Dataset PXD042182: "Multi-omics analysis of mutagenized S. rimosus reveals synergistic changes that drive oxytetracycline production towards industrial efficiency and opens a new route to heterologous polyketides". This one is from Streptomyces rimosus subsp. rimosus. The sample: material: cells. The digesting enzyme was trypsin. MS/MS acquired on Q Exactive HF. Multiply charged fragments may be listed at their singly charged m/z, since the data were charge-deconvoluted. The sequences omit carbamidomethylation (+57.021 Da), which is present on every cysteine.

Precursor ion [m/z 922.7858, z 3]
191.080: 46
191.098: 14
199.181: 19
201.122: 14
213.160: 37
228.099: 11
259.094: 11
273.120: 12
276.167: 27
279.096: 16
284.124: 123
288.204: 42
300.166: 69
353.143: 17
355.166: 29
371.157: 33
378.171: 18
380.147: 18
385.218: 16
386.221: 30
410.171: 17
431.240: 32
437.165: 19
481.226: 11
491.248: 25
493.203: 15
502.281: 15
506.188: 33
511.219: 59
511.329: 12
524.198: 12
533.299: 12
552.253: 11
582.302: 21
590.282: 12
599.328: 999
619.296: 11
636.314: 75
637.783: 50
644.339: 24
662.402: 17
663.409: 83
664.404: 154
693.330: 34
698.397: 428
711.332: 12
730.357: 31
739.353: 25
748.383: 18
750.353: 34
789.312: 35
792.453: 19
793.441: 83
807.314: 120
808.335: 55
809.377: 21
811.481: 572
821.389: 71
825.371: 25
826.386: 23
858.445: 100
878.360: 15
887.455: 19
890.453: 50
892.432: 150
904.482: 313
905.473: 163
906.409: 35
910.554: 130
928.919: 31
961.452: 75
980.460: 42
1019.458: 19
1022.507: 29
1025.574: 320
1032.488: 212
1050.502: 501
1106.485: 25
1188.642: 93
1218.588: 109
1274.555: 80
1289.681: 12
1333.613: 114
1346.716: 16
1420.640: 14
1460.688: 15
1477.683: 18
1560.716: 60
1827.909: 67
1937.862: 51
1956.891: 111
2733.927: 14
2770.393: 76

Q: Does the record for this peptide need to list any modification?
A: No, there is none to report.

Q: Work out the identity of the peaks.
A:
internal VI 213.160
internal YD 279.096
internal PAD 284.124
y7++ 300.166
internal APAD 355.166
internal PADS 371.157
internal YDV 378.171
internal TYD 380.147
y5 431.240
internal GTYD 437.165
b12-H2O++ 481.226
y6 502.281
y7-NH3 582.302
y7 599.328
b7 636.314
b8 693.330
y8 698.397
b9 750.353
y9 811.481
b10 821.389
b11 892.432
y10 910.554
b21++ 928.919
b12-H2O 961.452
a13 1022.507
y11 1025.574
b13-H2O 1032.488
b13 1050.502
y12 1188.642
b15 1218.588
y13 1289.681
b16 1333.613
y14 1346.716
b17 1420.640
b18 1477.683
b19-H2O 1560.716
b22-H2O 1937.862

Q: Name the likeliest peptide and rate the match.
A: AADGALHGGAASAPADSGTYDVIVPAGGAAR
Conf.: 99%

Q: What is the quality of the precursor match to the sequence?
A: The error is -0.5 ppm, given a calculated m/z of 922.7862.